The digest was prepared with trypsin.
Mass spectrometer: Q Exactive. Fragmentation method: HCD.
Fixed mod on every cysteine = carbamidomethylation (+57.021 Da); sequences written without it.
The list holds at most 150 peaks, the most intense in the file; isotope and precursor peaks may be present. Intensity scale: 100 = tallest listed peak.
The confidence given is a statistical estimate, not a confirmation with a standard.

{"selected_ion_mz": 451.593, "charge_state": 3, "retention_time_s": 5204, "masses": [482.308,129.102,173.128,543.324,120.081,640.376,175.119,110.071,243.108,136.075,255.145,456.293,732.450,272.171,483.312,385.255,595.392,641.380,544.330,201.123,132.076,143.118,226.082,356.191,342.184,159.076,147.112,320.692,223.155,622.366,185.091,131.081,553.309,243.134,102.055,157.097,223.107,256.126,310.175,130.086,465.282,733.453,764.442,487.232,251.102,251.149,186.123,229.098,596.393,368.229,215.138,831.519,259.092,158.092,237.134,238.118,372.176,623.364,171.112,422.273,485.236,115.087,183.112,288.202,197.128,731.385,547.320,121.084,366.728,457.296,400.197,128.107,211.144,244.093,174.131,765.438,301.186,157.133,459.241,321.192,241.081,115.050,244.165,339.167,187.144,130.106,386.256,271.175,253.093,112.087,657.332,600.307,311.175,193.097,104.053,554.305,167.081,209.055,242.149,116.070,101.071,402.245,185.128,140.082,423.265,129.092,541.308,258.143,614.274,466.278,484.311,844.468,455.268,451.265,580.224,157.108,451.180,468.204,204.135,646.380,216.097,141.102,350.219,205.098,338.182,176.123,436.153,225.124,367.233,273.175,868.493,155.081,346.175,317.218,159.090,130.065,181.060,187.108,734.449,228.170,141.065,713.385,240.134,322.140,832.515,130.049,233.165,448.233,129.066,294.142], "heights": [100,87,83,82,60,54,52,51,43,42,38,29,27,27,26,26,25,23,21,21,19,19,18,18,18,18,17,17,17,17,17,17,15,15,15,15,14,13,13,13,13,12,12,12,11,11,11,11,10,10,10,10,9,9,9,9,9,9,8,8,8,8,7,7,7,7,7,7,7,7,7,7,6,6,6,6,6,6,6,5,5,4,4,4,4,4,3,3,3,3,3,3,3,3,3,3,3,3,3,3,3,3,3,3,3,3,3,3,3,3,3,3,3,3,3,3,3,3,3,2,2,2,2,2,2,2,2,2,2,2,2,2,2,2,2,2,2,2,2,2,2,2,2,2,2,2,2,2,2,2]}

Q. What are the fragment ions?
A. 110.07 -> imm H; 112.09 -> imm R-17; 131.08 -> a2; 136.08 -> imm Y; 141.07 -> b2-18; 157.11 -> y1-18; 158.09 -> y1-17; 159.08 -> b2; 175.12 -> y1; 176.12 -> y1 13C; 240.13 -> internal-GIS-18; 244.17 -> a3; 258.14 -> internal-GIS; 271.18 -> y2-17; 288.20 -> y2; 350.22 -> internal-VHI; 366.73 -> y6^2; 367.23 -> y6^2 13C; 368.23 -> y3-17; 385.26 -> y3; 386.26 -> y3 13C; 400.20 -> internal-YVH; 465.28 -> y4-17; 482.31 -> y4; 483.31 -> y4 13C; 484.31 -> y4 13C2; 487.23 -> internal-SYVH; 541.31 -> y9^2; 595.39 -> y5; 596.39 -> y5 13C; 732.45 -> y6; 733.45 -> y6 13C; 831.52 -> y7; 832.52 -> y7 13C

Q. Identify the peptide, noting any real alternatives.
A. {"TGISYVHIPPLR": "high"}

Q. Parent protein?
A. Inter-alpha-trypsin inhibitor heavy chain H6 (ITIH6, Q6UXX5), residues 184 to 195.

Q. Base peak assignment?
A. The peak at m/z 482.308 belongs to y4, i.e. the last 4 residues (PPLR), charge 1+.

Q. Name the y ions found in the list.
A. y1, y2, y3, y4, y5, y6, y7 and y9.

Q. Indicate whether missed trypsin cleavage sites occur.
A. There are none.